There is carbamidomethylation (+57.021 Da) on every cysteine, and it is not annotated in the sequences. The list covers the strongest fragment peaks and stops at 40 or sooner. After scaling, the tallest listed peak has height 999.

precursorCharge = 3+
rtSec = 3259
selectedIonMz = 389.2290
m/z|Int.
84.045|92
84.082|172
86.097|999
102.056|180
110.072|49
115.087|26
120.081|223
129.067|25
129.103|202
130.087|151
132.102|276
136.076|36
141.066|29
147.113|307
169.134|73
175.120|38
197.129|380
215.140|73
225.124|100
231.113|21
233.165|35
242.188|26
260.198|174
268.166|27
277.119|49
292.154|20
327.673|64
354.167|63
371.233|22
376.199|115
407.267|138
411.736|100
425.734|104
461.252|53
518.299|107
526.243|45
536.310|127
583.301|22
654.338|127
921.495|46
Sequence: KPGYHAPVALL
Match probability: 99%
PTMs: none | Formula: C56H88N14O13 | Calculated mass: 1164.6655 Da | Precursor mass error: -0.3 ppm | Intensity explained: 44% | Bond coverage: 6 of 10 | Source protein: Splicing factor 3B subunit 1 (SF3B1, O75533) | Protein's organism: Homo sapiens | Observed mass: 1164.665 Da | Termini: one end was not made by the enzyme
Fragment ions:
| m/z | ion |
|---|---|
| 132.102 | y1 |
| 583.301 | b5 |
| 292.154 | b5++ |
| 654.338 | b6 |
| 327.673 | b6++ |
| 376.199 | b7++ |
| 425.734 | b8++ |
| 921.495 | b9 |
| 461.252 | b9++ |
| 268.166 | int APV |
| 526.243 | int PGYHA |
| 84.082 | immonium K-NH3 |
| 86.097 | immonium L/I |
| 110.072 | immonium H |
| 136.076 | immonium Y |

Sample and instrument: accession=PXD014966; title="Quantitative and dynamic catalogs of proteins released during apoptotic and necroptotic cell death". Material from Homo sapiens was analysed. Digest: trypsin. Fragmentation: HCD.